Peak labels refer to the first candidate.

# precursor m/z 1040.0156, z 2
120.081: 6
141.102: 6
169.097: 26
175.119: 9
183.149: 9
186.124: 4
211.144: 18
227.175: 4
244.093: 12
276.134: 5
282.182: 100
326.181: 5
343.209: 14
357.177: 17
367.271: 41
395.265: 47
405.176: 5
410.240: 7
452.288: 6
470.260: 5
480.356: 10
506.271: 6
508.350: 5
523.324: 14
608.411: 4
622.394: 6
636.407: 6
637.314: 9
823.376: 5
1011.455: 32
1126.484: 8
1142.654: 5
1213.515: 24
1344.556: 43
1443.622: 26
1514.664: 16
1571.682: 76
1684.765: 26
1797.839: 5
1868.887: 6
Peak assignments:
mz,ion
175.119,y1 +R
343.209,y3 +PA
506.271,y4 +Y
637.314,y5 +M
823.376,y7 +GE
1011.455,y9 +ST
1126.484,y10 +D
1213.515,y11 +S
1344.556,y12 +M
1443.622,y13 +V
1514.664,y14 +A
1571.682,y15 +G
1684.765,y16 +I
1797.839,y17 +L
1868.887,y18 +A
211.144,b2 +LP
282.182,b3 +A
395.265,b4 +L
508.350,b5 +I
636.407,b7 +GA
326.181,y3-17
183.149,a2
367.271,a4
480.356,a5
608.411,a7
141.102,int PA-28
169.097,int PA
227.175,int LI
452.288,int PALIG
523.324,int PALIGA
Possible identities:
1. LPALIGAVMSDSTGEMYPAR - 0.99
Modified residues: none
Formula: C90H147N23O29S2
Precursor mass error: -0.5 ppm
Bond coverage: 15 of 19
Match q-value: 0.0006
Precursor neutral mass: 2078.017 Da
Residues the ladder does not order: L1-P2, S12-T13, G14-E15, P18-A19

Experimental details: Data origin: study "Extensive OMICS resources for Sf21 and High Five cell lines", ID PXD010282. The study's record names Spodoptera frugiperda and Trichoplusia ni. Conditions of this sample: strain: Sf21; material: cells; extract: tryptic peptides, high pH reversed-phase prefractionated; method: MaxQuant Andromeda peak list, HCD FTMS. The digest was prepared with trypsin. Charge deconvolution was applied to those fragments whose charge was readable.